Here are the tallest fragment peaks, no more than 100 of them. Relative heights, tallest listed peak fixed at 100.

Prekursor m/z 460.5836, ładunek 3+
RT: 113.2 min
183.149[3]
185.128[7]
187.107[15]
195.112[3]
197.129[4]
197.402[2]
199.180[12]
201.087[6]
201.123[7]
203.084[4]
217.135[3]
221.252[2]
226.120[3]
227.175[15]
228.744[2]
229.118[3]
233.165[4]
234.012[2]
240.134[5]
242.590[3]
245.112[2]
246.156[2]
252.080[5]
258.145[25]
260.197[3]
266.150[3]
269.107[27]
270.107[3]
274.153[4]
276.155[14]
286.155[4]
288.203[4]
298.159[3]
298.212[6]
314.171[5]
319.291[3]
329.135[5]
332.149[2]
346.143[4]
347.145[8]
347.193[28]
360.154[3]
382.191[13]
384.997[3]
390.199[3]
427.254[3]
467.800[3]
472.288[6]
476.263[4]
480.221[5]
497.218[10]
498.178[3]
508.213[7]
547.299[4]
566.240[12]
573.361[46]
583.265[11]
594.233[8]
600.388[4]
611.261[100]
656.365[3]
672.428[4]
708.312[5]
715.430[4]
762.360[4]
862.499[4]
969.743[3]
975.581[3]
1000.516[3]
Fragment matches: [(611.261, "b5"), (573.361, "y5"), (347.193, "y3"), (269.107, "b2"), (258.145, "y2-H2O"), (227.175, "IL internal"), (276.155, "y2"), (382.191, "b3"), (199.180, "IL-CO internal"), (583.265, "a5"), (497.218, "b4"), (594.233, "b5-NH3"), (201.123, "LD-CO internal"), (185.128, "LA internal"), (298.212, "ILA internal"), (201.087, "AE internal"), (480.221, "HLDN internal"), (708.312, "b6"), (314.171, "LAE internal"), (197.129, "PV internal"), (672.428, "y6"), (346.143, "b6-NH3++"), (427.254, "ILAE internal"), (229.118, "LD internal")]
Likeliest peptide: MHLDNPVILAEK
Confidence: 0.99
Elemental formula: C61H102N16O18S
Explained intensity: 67%
Source protein: Uncharacterized protein (CT1482, Q8KCE0)
Organism: Chlorobaculum tepidum
Precursor neutral mass: 1378.729 Da
Order not fixed by the main ion series: M1-H2, E11-K12

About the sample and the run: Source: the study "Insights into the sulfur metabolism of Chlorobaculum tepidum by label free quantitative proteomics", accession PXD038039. The sample material stems from Chlorobaculum tepidum TLS. Recorded for this sample: material: whole cell lysate; time: 40 hours post incubation. Digest: trypsin. These are HCD spectra.